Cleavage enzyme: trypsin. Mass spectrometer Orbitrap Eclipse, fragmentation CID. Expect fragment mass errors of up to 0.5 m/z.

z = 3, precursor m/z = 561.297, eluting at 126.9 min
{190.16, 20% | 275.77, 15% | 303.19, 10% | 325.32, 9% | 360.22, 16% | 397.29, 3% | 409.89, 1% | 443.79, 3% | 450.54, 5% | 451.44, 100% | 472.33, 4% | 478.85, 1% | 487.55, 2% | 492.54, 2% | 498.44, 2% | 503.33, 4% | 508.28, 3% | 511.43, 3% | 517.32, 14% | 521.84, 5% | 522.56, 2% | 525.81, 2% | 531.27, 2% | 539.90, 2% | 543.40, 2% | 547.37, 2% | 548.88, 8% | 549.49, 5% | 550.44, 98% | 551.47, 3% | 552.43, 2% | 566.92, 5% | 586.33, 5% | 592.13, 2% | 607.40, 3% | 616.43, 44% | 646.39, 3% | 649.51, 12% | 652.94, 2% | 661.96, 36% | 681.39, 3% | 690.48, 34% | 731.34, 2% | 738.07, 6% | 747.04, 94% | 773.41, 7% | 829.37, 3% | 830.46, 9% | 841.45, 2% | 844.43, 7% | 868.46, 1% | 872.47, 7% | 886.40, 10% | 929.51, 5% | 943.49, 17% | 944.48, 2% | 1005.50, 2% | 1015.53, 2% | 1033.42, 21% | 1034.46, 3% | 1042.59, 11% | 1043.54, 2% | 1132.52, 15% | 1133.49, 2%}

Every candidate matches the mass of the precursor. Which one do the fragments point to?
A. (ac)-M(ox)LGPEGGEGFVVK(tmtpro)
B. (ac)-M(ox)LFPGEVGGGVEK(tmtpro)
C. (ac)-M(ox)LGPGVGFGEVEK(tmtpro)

Select A ((ac)-M(ox)LGPEGGEGFVVK(tmtpro)). Totals of matched b and y ions: 17 for A, 10 for B and 7 for C.

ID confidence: firm, 99%
Matched peaks: b1 (190.16), y2++ (275.77), b2 (303.19), y3++ (325.32), b3 (360.22), b9++ (443.79), y1 (451.44), b10-H2O++ (508.28), y7-H2O++ (511.43), b10++ (517.32), y8-H2O++ (539.90), y8++ (548.88), y2 (550.44), y2 isotope (551.47), b11++ (566.92), b5 (586.33), b12-H2O++ (607.40), b12++ (616.43), y3 (649.51), y10-H2O++ (652.94), y10++ (661.96), y11-H2O++ (681.39), y11++ (690.48), y12-H2O++ (738.07), y12++ (747.04), b8 (829.37), b9 (886.40), b10-H2O (1015.53), b10 (1033.42), b10 isotope (1034.46), b11 (1132.52), b11 isotope (1133.49)